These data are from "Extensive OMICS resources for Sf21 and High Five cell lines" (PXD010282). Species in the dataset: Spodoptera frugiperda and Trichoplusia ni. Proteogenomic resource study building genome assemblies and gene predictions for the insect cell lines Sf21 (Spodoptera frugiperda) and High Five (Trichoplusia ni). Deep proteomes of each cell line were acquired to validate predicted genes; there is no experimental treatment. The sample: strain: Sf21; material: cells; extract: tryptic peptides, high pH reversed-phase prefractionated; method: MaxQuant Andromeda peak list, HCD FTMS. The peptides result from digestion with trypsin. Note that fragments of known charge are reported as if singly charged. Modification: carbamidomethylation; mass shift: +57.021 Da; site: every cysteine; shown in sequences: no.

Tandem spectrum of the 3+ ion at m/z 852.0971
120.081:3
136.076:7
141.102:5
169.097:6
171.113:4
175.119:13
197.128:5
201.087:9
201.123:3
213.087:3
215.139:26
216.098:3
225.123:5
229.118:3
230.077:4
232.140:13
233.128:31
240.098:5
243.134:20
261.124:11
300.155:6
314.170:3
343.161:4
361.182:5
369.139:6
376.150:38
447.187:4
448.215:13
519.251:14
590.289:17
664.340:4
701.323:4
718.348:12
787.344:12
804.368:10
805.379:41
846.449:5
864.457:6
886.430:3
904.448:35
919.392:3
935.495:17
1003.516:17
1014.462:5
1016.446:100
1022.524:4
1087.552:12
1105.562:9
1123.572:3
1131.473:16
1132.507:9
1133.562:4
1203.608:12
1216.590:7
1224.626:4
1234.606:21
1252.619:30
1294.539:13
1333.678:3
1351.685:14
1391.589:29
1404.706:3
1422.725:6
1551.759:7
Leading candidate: NDLALHSIASTEVAEVVSQAASEGR (near certain)
Modified residues: none; Elemental formula: C106H176N32O41; Calculated monoisotopic mass: 2553.2671 Da; Cleavages seen: 20 of 24
Fragment assignments: 171.113 is internal VA; 175.119 is y1; 201.087 is internal AE; 201.123 is internal SI; 216.098 is y4-NH3++; 229.118 is internal DL; 230.077 is b2; 232.140 is y2; 300.155 is internal DLA; 343.161 is b3; 361.182 is y3; 448.215 is y4; 519.251 is y5; 590.289 is y6; 664.340 is b6; 701.323 is y7-NH3; 718.348 is y7; 805.379 is y8; 846.449 is b8-H2O; 864.457 is b8; 886.430 is y9-H2O; 904.448 is y9; 935.495 is b9; 1003.516 is y10; 1022.524 is b10; 1105.562 is b11-H2O; 1123.572 is b11; 1224.626 is a12; 1234.606 is b12-H2O; 1252.619 is b12; 1333.678 is b13-H2O; 1351.685 is b13; 1404.706 is b14-H2O; 1422.725 is b14; 1551.759 is b15